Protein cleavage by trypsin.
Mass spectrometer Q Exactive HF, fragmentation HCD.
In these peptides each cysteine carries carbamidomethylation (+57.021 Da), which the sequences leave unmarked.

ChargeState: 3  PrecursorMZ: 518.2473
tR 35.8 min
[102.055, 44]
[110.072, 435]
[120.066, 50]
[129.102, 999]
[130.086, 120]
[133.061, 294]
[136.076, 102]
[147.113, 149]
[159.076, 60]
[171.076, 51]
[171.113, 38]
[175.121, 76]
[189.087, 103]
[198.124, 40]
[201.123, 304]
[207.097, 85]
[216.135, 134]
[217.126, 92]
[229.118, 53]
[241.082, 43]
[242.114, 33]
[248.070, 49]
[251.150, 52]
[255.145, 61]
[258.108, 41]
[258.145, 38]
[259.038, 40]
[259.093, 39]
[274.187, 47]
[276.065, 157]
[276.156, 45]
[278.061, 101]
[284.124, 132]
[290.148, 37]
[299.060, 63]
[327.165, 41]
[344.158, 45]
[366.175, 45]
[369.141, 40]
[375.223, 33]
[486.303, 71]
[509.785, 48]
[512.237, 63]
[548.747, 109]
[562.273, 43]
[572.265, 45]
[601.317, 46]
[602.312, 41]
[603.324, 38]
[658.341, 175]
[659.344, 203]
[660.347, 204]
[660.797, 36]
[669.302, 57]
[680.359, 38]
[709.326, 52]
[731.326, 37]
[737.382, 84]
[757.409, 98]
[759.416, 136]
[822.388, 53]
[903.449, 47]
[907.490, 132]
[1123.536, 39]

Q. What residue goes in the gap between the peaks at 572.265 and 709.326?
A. They sit 137.061 apart, and that matches histidine (H) (residue mass 137.059).

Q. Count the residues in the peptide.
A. Residue count: 13.

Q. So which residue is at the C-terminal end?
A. T = threonine.

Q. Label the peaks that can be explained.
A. 102.06 y1-H2O+; 110.07 Imm-H; 120.07 y1+; 189.09 y2-H2O+; 198.12 b2-H2O+; 207.10 y2+; 216.14 b2+; 327.17 b3-H2O+; 344.16 y3+; 366.18 int. LHD; 512.24 parent-H2O+++; 548.75 b9++; 572.27 y5+; 660.80 y11-NH3++; 669.30 y11++; 709.33 y6+; 731.33 b6+

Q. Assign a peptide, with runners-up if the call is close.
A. SKEEQELHDIHST
P(correct): 99%
Close rivals: none in contention

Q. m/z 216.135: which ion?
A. m/z 216.135 is b2+: the first 2 residues (SK), charge 1+.

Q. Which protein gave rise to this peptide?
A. Neuronal membrane glycoprotein M6-a (GPM6A, P51674), residues 256 to 268.

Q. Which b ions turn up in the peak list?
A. b2, b6 and b9.